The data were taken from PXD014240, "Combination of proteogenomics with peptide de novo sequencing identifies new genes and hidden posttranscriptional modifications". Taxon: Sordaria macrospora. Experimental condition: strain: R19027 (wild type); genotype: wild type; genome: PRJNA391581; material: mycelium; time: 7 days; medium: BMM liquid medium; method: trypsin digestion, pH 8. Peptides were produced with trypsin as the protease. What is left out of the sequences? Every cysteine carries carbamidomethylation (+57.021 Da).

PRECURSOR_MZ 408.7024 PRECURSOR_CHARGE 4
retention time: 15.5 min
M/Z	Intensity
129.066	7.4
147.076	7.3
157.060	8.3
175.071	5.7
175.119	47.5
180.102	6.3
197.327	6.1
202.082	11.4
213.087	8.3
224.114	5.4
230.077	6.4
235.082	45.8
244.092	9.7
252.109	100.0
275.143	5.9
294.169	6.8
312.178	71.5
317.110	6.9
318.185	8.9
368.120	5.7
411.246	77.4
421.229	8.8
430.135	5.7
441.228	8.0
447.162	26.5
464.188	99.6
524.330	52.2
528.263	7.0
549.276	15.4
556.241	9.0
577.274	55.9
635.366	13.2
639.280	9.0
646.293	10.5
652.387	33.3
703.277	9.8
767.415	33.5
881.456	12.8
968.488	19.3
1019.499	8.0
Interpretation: NHPDLSSNDQLVHR 99%
Chemical formula: C67H106N24O24
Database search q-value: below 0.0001
Protein's organism: Sordaria macrospora
Stretches of unproven order: N1-H2, P3-D4
Annotated peaks:
| m/z | ion |
|---|---|
| 147.076 | internal SS-CO |
| 157.060 | internal SS-H2O |
| 175.071 | internal SS |
| 175.119 | y1 |
| 202.082 | internal SN |
| 213.087 | internal PD |
| 224.114 | a2 |
| 230.077 | internal ND |
| 235.082 | b2-NH3 |
| 244.092 | internal DQ |
| 252.109 | b2 |
| 294.169 | y2-H2O |
| 312.178 | y2 |
| 317.110 | internal SND |
| 318.185 | y5-NH3 2+ |
| 411.246 | y3 |
| 441.228 | y7 2+ |
| 447.162 | b4-NH3 |
| 464.188 | b4 |
| 524.330 | y4 |
| 528.263 | y9 2+ |
| 549.276 | a5 |
| 577.274 | b5 |
| 635.366 | y5-NH3 |
| 646.293 | b6-H2O |
| 652.387 | y5 |
| 767.415 | y6 |
| 881.456 | y7 |
| 968.488 | y8 |